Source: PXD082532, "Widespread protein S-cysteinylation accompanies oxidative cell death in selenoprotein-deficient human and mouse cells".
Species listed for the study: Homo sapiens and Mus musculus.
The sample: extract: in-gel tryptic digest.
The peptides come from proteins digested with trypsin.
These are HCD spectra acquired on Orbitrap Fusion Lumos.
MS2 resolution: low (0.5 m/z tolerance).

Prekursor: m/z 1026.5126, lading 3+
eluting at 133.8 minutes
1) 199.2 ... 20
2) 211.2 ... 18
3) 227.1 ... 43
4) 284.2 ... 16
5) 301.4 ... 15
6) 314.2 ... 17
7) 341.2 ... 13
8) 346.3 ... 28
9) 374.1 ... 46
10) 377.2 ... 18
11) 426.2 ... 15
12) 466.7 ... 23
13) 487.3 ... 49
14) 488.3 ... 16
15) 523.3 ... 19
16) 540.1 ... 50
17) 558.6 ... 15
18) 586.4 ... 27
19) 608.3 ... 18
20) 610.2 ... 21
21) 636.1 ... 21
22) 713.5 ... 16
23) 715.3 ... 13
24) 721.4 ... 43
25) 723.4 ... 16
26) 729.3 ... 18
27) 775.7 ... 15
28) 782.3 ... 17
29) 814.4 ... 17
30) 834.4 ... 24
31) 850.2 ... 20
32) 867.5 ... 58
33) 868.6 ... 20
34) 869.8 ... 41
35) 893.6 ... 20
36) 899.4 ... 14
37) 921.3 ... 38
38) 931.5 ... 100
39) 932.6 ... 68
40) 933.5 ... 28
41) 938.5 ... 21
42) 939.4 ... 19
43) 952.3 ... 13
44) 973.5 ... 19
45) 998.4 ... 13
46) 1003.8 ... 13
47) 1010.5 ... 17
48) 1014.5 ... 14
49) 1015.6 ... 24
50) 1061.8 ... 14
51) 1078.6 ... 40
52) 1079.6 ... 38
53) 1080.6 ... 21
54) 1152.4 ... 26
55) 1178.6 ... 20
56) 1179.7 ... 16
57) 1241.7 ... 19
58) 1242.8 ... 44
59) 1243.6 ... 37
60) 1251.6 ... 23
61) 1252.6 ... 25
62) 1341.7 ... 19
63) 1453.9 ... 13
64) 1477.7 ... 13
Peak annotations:
- y8, 931.5
- y8 isotope, 932.6
- b4, 540.1
- y6, 721.4
- b15++, 869.8
- y9, 1078.6
- b10, 1152.4
- y7, 834.4
- b11, 1251.6
- b8, 938.5
- y10, 1241.7
- y5, 608.3
- b6, 782.3
- b3, 426.2
- b13, 1477.7
- y12, 1453.9
Suggested sequence: YDFNLEGVVDVPEFLVYFPLLNEM(ox)AK - 99%
Molecular formula: C146H213N29O42S
Mass error: +0.5 ppm
Share of listed intensity explained: 33%
Cleavages seen: 15 of 25
Neutral mass: 3076.516 Da
Residues the ladder does not order: Y1-F3, L5-E6, G7-V8, V9-D10, P12-E13, N22-K26